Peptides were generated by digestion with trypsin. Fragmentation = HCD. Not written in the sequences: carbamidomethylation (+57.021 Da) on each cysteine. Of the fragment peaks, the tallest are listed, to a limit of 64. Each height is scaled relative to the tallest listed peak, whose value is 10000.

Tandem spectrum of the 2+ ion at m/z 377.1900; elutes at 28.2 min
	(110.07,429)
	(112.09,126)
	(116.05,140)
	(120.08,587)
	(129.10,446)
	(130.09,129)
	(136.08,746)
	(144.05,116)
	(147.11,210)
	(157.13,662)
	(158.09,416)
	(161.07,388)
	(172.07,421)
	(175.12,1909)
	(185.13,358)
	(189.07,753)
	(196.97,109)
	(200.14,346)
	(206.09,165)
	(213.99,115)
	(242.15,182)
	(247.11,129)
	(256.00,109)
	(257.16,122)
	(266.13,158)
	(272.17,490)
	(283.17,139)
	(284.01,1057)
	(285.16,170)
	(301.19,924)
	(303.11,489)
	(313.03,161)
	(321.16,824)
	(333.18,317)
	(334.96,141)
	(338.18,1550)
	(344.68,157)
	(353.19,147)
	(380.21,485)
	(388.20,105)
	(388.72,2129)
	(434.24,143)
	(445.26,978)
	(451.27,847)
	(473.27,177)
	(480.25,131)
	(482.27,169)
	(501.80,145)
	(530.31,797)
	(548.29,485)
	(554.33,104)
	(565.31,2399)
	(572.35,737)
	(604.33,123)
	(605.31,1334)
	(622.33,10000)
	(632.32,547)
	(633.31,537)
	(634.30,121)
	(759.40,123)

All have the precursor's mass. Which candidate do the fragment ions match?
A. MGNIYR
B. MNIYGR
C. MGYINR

Option: A; peptide: MGNIYR. Matched b and y ions stand at 7 for A, 2 for B and 4 for C.

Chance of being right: 90%
Matched peaks:
m/z 112.09: imm R-NH3
m/z 136.08: imm Y
m/z 158.09: y(1)-NH3
m/z 161.07: a(2)
m/z 172.07: internal GN
m/z 175.12: y(1)
m/z 189.07: b(2)
m/z 285.16: internal GNI
m/z 303.11: b(3)
m/z 321.16: y(2)-NH3
m/z 338.18: y(2)
m/z 434.24: y(3)-NH3
m/z 451.27: y(3)
m/z 548.29: y(4)-NH3
m/z 565.31: y(4)
m/z 605.31: y(5)-NH3
m/z 622.33: y(5)